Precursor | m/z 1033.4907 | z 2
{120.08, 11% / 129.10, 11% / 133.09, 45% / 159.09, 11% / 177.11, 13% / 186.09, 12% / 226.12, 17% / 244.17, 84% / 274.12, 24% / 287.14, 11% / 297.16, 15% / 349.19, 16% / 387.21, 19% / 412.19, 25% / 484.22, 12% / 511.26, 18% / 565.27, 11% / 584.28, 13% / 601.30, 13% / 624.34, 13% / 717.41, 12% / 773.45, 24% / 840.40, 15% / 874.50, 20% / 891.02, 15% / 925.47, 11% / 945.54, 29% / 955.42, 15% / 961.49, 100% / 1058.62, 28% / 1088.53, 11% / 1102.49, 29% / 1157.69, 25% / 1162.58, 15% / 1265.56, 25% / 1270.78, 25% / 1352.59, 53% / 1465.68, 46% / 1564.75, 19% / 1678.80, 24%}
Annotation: 120.08: immonium F, 186.09: b2, 287.14: b3, 349.19: y3, 484.22: b5-H2O, 511.26: int. LSYF, 565.27: y5, 584.28: b6-NH3, 601.30: b6, 840.40: y7, 955.42: y8, 1102.49: y9, 1265.56: y10, 1352.59: y11, 1465.68: y12, 1564.75: y13
Best hit: ANTSQVLSYFDQFTDSSR [confident, 99%]
PTMs: none; Explained intensity: 34%; Bonds covered: 11 of 17; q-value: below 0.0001; Protein: BglG family transcription antiterminator (KII88_03075, A0AB35FYU0); Residues: 504-521; Organism: Leuconostoc gelidum; Neutral mass: 2064.967 Da; Order taken from the database: A1-N2, S4-Q5, Q12-F13, T14-D15, S16-R18

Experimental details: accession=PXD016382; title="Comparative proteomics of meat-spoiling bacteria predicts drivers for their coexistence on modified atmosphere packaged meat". Experimental condition: material: bacterial cells; medium: meat simulation medium; time: exponential growth phase. Proteolytic enzyme: trypsin. Peptides were fragmented with HCD and the spectra were recorded on Q Exactive HF-X.